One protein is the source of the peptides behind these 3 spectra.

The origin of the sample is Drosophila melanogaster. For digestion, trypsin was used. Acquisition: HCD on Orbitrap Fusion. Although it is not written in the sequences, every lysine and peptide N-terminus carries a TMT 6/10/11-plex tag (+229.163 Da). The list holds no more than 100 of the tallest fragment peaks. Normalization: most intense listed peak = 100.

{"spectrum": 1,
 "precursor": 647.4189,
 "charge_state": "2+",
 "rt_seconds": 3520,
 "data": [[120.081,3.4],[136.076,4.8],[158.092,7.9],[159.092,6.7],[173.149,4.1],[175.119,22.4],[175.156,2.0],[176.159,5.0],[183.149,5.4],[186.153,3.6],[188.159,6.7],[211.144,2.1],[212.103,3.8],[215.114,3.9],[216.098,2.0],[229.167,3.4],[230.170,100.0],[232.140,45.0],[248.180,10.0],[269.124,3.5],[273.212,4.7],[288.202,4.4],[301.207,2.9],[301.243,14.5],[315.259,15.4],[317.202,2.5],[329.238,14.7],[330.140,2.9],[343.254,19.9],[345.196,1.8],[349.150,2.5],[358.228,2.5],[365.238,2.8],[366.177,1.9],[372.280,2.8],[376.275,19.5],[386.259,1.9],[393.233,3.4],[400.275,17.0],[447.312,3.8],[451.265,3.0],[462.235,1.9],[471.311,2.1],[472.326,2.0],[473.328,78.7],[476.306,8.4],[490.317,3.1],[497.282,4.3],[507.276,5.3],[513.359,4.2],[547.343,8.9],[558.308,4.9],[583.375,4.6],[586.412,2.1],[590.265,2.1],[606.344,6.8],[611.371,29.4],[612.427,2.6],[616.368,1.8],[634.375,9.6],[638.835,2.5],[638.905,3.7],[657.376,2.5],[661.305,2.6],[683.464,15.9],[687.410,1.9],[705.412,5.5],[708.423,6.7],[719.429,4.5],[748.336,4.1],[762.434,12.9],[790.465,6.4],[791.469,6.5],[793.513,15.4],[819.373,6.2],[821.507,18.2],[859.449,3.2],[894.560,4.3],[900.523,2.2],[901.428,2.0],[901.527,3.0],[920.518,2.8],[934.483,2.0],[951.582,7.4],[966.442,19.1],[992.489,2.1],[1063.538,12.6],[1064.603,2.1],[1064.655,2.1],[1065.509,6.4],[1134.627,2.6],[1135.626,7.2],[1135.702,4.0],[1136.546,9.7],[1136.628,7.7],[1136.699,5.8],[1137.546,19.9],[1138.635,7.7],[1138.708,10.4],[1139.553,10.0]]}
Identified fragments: y1 = 376.28, y2 = 473.33, y3 = 586.41, y4 = 683.46, y6 = 894.56, y7 = 951.58, b1 = 343.25, b2 = 400.28, b4 = 611.37, b5 = 708.42, b6 = 821.51, b7-NH3 = 901.53, a1 = 315.26, a2 = 372.28, a4 = 583.38, a6 = 793.51, p-NH3(2+) = 638.91, int. GPN = 269.12, int. GPNP = 366.18, tag ion = 230.17
Rank 1: LGPNPIPK (confidence 99%)

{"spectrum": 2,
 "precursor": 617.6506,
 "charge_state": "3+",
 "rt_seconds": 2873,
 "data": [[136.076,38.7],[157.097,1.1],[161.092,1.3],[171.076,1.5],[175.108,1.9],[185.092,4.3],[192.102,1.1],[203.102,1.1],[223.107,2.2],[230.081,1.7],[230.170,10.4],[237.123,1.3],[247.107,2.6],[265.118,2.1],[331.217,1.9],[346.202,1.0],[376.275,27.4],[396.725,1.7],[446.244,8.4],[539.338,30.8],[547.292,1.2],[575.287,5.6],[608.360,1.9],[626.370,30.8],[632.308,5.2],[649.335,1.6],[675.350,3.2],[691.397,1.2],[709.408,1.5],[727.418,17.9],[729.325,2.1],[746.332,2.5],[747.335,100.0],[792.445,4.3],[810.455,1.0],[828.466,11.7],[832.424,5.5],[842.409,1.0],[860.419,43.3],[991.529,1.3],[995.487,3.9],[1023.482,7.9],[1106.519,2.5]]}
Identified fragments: y1 = 376.28, y2 = 539.34, y3 = 626.37, y4 = 727.42, y5 = 828.47, y6 = 991.53, b1 = 331.22, b2 = 446.24, b3 = 575.29, b4 = 632.31, b5 = 747.34, b6 = 860.42, b7 = 1023.48, y3-H2O = 608.36, y4-H2O = 709.41, y5-H2O = 810.46, b5-H2O = 729.33, b6-H2O = 842.41, b8-H2O = 1106.52, a3 = 547.29, a6 = 832.42, a7 = 995.49, int. TT-CO = 175.11, int. TT-H2O = 185.09, int. TT = 203.10, int. YT-CO = 237.12, int. YT-H2O = 247.11, int. YT = 265.12, imm(Y) = 136.08, tag ion = 230.17
Rank 1: TDEGDLYTTSYK (confidence 99%)

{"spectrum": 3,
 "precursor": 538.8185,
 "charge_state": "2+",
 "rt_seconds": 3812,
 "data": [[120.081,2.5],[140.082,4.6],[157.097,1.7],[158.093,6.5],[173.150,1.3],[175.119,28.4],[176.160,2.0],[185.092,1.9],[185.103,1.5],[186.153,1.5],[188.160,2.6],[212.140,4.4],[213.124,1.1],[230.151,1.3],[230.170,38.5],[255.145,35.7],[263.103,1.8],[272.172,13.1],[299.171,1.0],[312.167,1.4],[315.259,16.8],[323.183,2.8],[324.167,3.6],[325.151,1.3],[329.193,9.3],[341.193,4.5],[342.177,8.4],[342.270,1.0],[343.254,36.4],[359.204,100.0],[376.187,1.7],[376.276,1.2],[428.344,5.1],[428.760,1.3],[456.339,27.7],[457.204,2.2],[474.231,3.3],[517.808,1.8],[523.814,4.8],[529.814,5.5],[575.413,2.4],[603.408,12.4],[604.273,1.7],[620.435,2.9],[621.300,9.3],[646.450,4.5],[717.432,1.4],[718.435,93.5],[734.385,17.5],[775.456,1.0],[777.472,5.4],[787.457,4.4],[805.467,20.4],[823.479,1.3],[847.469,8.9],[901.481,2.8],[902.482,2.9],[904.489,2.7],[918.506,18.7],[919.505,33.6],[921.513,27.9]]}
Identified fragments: y1 = 175.12, y2 = 272.17, y3 = 359.20, y4 = 474.23, y5 = 621.30, y6 = 734.39, b1 = 343.25, b2 = 456.34, b3 = 603.41, b4 = 718.44, b5 = 805.47, y1-NH3 = 158.09, y2-NH3 = 255.15, y3-H2O = 341.19, y3-NH3 = 342.18, y4-NH3 = 457.20, y5-NH3 = 604.27, b5-H2O = 787.46, a1 = 315.26, a2 = 428.34, a3 = 575.41, a5 = 777.47, p-H2O(2+) = 529.81, int. SP-CO = 157.10, int. SP = 185.09, int. FD = 263.10, int. IFD = 376.19, imm(F) = 120.08, tag ion = 230.17
Rank 1: LIFDSPR (confidence 99%)

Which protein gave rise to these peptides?
Terribly reduced optic lobes, isoform BD (trol, A0ACD4DAU3).